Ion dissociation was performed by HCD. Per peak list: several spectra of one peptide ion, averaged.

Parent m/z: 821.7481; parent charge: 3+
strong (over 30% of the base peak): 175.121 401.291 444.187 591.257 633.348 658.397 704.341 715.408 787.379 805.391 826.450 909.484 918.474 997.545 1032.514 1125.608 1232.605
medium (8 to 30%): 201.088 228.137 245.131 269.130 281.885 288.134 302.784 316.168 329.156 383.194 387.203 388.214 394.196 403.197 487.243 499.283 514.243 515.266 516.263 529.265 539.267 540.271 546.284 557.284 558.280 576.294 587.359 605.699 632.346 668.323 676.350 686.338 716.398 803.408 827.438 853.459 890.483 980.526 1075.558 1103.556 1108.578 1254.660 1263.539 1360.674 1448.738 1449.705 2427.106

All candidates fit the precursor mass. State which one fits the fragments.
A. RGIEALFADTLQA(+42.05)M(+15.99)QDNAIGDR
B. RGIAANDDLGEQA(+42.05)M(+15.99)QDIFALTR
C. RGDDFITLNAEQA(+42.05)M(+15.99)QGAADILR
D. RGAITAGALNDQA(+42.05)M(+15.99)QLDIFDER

RGDDFITLNAEQA(+42.05)M(+15.99)QGAADILR, candidate C. The b and y ion matches total 3 for A, 2 for B, 16 for C and 2 for D.

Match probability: 99%
Explained peaks: 175.121 y(1) | 401.291 y(3) | 587.359 y(5) | 658.397 y(6) | 715.408 y(7) | 329.156 b(3) | 444.187 b(4) | 591.257 b(5) | 704.341 b(6) | 805.391 b(7) | 403.197 b(7)^2 | 918.474 b(8) | 1032.514 b(9) | 1103.556 b(10) | 1232.605 b(11) | 1360.674 b(12) | 499.283 y(4)-17 | 826.450 y(8)-17 | 487.243 y(9)-17^2 | 686.338 b(6)-18 | 787.379 b(7)-18 | 394.196 b(7)-18^2 | 676.350 a(6) | 890.483 a(8) | 1075.558 a(10) | 201.088 AE internal | 228.137 LN internal